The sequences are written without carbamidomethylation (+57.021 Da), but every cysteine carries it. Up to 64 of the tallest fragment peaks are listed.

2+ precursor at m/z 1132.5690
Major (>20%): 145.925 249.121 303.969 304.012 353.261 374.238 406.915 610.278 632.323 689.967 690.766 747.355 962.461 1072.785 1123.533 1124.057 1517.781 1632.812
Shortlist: {"RFEETGLELSELIDEENLK": "60%"}
Assigned peaks: precursor-NH3²⁺ (1124.057), y5 (632.323), b13 (1517.781), b14 (1632.812), y6 (747.355), y3 (374.238), b8 (962.461)

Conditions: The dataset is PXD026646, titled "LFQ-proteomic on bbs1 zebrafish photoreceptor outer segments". Taxon: Danio rerio. Conditions of this sample: material: photoreceptor outer segments (retina); genotype: wild type sibling; time: adult, 5 months; extract: sucrose gradient enriched outer segments. The enzyme used for digestion was trypsin. Spectra were recorded on Q Exactive HF using HCD fragmentation.